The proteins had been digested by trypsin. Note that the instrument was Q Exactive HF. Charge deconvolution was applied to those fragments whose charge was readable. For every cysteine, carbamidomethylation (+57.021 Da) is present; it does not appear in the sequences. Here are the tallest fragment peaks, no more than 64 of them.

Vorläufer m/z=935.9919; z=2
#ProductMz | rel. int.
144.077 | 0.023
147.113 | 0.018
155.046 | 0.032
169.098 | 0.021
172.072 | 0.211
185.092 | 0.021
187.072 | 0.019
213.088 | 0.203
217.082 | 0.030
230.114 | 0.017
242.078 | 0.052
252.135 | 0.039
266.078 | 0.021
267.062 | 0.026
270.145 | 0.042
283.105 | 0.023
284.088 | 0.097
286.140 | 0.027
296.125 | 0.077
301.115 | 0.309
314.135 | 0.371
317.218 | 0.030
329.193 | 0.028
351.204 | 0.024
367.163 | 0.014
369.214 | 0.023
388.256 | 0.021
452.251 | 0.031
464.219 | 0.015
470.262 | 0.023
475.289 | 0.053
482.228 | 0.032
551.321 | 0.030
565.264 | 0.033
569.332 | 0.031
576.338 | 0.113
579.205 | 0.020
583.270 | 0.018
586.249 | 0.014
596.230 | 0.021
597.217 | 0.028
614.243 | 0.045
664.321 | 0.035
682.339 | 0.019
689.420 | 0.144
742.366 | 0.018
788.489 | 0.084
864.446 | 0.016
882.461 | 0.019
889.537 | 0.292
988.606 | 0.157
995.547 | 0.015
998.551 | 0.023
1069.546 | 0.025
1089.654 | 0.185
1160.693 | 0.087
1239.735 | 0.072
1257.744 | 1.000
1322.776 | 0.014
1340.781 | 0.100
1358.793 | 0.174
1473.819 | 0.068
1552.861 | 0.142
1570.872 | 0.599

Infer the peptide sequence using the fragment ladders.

Neutral precursor mass: 1869.969 Da, from m/z 935.9919 at charge 2+.

y ions, from the C-terminus, starting at water plus a proton (19.018):
y1 147.113: +128.095 = K
y3 317.218: +170.105 = maybe A + V, or G + L/I; order not shown
y4 388.256: +71.038 = A
y5 475.289: +87.033 = S
y6 576.338: +101.049 = T
y7 689.420: +113.082 = L/I
y8 788.489: +99.069 = V
y9 889.537: +101.048 = T
y10 988.606: +99.069 = V
y11 1089.654: +101.048 = T
y12 1160.693: +71.039 = A
y13 1257.744: +97.051 = P
y14 1358.793: +101.049 = T
y15 1473.819: +115.026 = D
y16 1570.872: +97.053 = P
Last y ion to MH+: 300.10 = maybe H + Y, or N + W; order not shown

Reading the b ions from the N-terminus, with a proton (1.007) as the start:
b2 172.072: +171.065 = maybe G + N; order not shown
b3 301.115: +129.043 = E
b? 614.243: +313.128 = a stretch that the mass alone does not identify

These steps get as far as (171.065 Da)EPDTPATVTVLTSA(170.105 Da)K, leaving the gaps open. Any L could be I.

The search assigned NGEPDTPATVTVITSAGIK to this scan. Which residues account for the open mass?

NG weighs 171.064, for the gap of 171.065.
GI weighs 170.106, for the gap of 170.105.
Whole peptide: calculated 1869.968 Da, measured 1869.969.

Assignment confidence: 99%
Fragment ions: [(144.077, "a2"), (147.113, "y1"), (155.046, "b2-NH3"), (169.098, "internal-PA"), (172.072, "b2"), (185.092, "internal-PD-CO"), (187.072, "internal-GE"), (213.088, "internal-PD"), (217.082, "internal-DT"), (252.135, "internal-TPA-H2O"), (270.145, "internal-TPA"), (283.105, "b3-H2O"), (284.088, "b3-NH3"), (296.125, "internal-PDT-H2O"), (301.115, "b3"), (314.135, "internal-PDT"), (317.218, "y3"), (369.214, "internal-PATV"), (388.256, "y4"), (470.262, "internal-PATVT"), (475.289, "y5"), (482.228, "internal-PDTPA"), (569.332, "internal-PATVTV"), (576.338, "y6"), (583.270, "internal-PDTPAT"), (586.249, "a6"), (596.230, "b6-H2O"), (597.217, "b6-NH3"), (614.243, "b6"), (689.420, "y7"), (788.489, "y8"), (889.537, "y9"), (988.606, "y10"), (1089.654, "y11"), (1160.693, "y12"), (1239.735, "y13-H2O"), (1257.744, "y13"), (1340.781, "y14-H2O"), (1358.793, "y14"), (1473.819, "y15"), (1552.861, "y16-H2O"), (1570.872, "y16")]